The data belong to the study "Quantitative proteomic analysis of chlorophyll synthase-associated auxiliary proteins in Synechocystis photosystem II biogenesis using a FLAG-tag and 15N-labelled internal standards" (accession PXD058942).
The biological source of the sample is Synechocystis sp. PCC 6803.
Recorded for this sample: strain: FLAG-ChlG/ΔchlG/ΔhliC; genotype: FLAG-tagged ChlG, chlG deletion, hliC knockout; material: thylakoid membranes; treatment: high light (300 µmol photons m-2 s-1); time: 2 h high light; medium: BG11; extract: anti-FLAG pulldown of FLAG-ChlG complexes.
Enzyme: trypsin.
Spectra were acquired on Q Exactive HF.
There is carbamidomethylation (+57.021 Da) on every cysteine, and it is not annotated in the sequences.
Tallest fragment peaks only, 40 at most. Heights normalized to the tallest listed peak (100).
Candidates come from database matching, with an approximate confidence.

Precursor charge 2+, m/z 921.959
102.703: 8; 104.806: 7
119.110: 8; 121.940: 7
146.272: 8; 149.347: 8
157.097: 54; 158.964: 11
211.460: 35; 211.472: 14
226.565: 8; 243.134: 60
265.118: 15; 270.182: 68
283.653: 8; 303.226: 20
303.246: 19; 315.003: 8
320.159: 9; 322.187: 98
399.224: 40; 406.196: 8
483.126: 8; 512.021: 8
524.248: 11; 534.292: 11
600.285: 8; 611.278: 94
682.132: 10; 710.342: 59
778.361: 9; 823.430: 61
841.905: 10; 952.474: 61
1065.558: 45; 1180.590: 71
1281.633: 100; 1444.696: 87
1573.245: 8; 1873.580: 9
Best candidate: GVLEYTDLELVSSDFR
Reliability: very high, 99%
Modified residues: none
Calculated monoisotopic mass: 1841.9047 Da
Share of listed intensity explained: 79%
Cleavages seen: 12 of 15
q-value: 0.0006
Source protein: Glyceraldehyde-3-phosphate dehydrogenase 2 (gap2, P80505)
Measured neutral mass: 1841.903 Da
Order not shown by the fragments: G1-V2, S13-D14, F15-R16
Peak assignments: y2+ = 322.19; y4+ = 524.25; y5+ = 611.28; y6+ = 710.34; y7+ = 823.43; y8+ = 952.47; y9+ = 1065.56; y10+ = 1180.59; y11+ = 1281.63; y12+ = 1444.70; b2+ = 157.10; b3+ = 270.18; b4+ = 399.22; b7+ = 778.36; int(LE) = 243.13; int(YT) = 265.12; int(LEY) = 406.20